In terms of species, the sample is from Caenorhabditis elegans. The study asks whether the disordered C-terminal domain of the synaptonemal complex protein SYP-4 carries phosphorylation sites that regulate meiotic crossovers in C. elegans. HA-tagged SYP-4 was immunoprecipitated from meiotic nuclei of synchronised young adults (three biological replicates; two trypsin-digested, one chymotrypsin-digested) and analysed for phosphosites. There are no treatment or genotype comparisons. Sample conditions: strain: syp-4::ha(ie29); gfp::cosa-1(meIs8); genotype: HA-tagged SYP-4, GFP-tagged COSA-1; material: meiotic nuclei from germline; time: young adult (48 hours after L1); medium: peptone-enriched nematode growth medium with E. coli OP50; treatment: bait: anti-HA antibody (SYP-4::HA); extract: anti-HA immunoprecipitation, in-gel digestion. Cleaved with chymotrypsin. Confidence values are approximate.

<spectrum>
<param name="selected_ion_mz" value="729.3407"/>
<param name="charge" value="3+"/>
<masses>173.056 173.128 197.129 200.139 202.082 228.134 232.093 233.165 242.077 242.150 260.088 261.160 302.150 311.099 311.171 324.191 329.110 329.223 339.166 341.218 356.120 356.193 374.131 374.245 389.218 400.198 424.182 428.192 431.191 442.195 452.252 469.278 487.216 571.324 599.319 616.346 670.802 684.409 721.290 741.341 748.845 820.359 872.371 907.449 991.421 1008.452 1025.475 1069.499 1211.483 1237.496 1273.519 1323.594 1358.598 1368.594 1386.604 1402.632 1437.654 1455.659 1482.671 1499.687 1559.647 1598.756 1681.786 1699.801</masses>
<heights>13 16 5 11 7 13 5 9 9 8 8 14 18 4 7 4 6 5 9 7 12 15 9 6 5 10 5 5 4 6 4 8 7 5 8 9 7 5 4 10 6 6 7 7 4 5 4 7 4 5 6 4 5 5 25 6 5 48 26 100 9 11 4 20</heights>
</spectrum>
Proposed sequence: DGSNITVPGFENGNFVGPTIL plus a calcium ion in place of two protons (+37.947 Da), site not determined
P(correct): 40%
Measured neutral mass: 2185.000 Da
Peaks accounted for: y13 1402.63; y14 1499.69; y15 1598.76; y16 1699.80; b2 173.06; b3 260.09; b4 374.13; b5 487.22; y14-NH3 1482.67; y16-H2O 1681.79; b3-H2O 242.08; b4-H2O 356.12; a3 232.09; PGF internal 302.15